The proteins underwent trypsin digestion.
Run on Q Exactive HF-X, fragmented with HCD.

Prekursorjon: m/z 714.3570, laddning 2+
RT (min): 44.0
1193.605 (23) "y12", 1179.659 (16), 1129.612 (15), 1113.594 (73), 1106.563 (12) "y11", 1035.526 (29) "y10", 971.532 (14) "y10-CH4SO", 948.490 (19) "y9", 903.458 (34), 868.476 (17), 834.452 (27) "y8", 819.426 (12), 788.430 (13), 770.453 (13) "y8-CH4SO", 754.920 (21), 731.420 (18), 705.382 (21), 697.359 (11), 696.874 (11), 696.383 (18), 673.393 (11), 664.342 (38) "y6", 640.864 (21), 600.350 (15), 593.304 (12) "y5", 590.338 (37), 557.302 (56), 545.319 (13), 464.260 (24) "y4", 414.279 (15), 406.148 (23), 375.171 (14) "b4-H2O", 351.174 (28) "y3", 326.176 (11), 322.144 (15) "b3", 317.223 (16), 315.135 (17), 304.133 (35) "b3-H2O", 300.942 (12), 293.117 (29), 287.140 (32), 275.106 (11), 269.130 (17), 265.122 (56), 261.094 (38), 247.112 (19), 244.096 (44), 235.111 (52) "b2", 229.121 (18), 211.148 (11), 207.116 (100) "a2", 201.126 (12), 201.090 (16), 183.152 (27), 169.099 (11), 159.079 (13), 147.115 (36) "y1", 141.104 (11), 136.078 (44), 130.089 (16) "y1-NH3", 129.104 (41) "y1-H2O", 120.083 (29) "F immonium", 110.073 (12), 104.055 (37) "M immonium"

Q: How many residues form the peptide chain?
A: 14 amino acid residues.

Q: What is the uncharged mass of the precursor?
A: 1426.699 Da [(m/z − 1.00728) × 2].

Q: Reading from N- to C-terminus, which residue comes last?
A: K (lysine).

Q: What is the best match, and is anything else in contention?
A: SFSASNGIAELGM(ox)K (confidence 0.99)

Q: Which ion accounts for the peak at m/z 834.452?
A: The annotation at m/z 834.452 is y8, which stands for the last 8 residues (GIAELGMK), charge 1+.

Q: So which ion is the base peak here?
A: The ion a2 accounts for m/z 207.116: the first 2 residues (SF), charge 1+, minus CO.